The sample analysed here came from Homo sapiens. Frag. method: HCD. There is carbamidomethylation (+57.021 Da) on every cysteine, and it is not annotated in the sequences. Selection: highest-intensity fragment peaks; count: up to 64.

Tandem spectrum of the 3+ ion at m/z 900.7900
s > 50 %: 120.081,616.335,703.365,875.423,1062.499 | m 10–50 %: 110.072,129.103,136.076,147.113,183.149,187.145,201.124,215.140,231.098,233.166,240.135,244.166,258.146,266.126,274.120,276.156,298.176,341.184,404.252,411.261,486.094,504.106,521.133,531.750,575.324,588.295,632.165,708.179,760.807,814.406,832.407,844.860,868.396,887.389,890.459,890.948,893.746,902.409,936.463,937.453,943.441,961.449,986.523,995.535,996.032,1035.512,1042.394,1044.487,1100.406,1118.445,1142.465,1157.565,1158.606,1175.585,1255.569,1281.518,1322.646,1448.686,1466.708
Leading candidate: [+42.0106]-RCSHQPISLLGSFLTEESPDKEK - 99%
Modifications: acetylation on the N-terminus
Monoisotopic mass: 2699.3225 Da
Error: +9.5 ppm
Share of listed intensity explained: 63%
Bond coverage: 13 of 22
Protein match: Rho guanine nucleotide exchange factor 35 (ARHGEF35, A5YM69)
Order not shown by the fragments: R1-Q5, P6-I7, S8-L10, G11-S12, P19-D20
Assigned peaks:
- imm(H), 110.07
- imm(F), 120.08
- y1-H2O, 129.10
- y1, 147.11
- internal LT-CO, 187.15
- internal IS, 201.12
- internal LT, 215.14
- internal TE, 231.10
- y2-H2O, 258.15
- internal HQ, 266.13
- y2, 276.16
- internal PIS, 298.18
- internal PDK, 341.18
- y3, 404.25
- internal PISL, 411.26
- y9++, 531.75
- y10++, 588.30
- y5, 616.34
- y6, 703.37
- y7, 832.41
- y16++, 890.46
- y8-H2O, 943.44
- y8, 961.45
- y18-H2O++, 986.52
- y18++, 995.54
- y18++ isotope, 996.03
- y9-H2O, 1044.49
- y9, 1062.50
- y10-H2O, 1157.57
- y10, 1175.59
- y11, 1322.65
- y13-H2O, 1448.69
- y13, 1466.71